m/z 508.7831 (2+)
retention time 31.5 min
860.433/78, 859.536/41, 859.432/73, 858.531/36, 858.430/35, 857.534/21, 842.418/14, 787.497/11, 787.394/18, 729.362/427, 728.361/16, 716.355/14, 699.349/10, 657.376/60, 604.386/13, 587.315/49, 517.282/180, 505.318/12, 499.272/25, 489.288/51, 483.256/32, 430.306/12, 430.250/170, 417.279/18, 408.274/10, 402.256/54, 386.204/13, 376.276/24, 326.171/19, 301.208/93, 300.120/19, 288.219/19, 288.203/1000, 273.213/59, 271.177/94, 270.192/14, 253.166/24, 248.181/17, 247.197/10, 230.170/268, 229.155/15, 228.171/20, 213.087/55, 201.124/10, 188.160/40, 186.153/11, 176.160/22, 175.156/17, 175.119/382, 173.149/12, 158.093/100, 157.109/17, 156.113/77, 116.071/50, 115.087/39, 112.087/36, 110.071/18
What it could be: {"(+229.16)-AESPDLR": "secure"}
Calculated monoisotopic mass: 1015.5501 Da
Precursor mass error: +1.5 ppm
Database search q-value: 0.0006
Residues whose order the peaks leave open: P4-D5
Labelled peaks:
| m/z | ion |
|---|---|
| 175.119 | y1 +R |
| 288.203 | y2 +L |
| 587.315 | y5 +SPD |
| 716.355 | y6 +E |
| 301.208 | b1 +(+229.16)-A |
| 430.250 | b2 +E |
| 517.282 | b3 +S |
| 729.362 | b5 +PD |
| 157.109 | y1-H2O |
| 158.093 | y1-NH3 |
| 270.192 | y2-H2O |
| 271.177 | y2-NH3 |
| 386.204 | y3-NH3 |
| 483.256 | y4-NH3 |
| 499.272 | b3-H2O |
| 273.213 | a1 |
| 402.256 | a2 |
| 489.288 | a3 |
| 213.087 | internal PD |
| 300.120 | internal SPD |
| 326.171 | internal PDL |
| 112.087 | imm. R-NH3 |
| 230.170 | cleaved tag |

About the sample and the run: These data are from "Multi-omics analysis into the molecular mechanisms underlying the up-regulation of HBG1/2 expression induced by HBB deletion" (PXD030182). Biological source: Homo sapiens. The study asks how homozygous knockout of HBB in the human erythroid progenitor cell line HUDEP2 leads to up-regulation of HBG1/2 (fetal globin). Wild-type and HBB-knockout cells (three biological replicates each) were compared by ATAC-seq, RNA-seq, TMT-labelled proteomics and TiO2-enriched phosphoproteomics. FASP trypsin digestion, 6-plex TMT labelling, HPLC peptide fractionation, TiO2 phosphopeptide enrichment; nano-LC (EASY-nLC 1000) C18 gradient with formic acid/acetonitrile, Orbitrap Exploris 480, DDA top-15 HCD. Recorded for this sample: strain: HUDEP2; material: cells; mixed conditions: wild type and HBB knockout. Digestion of the proteins employed trypsin. MS/MS fragmentation: HCD.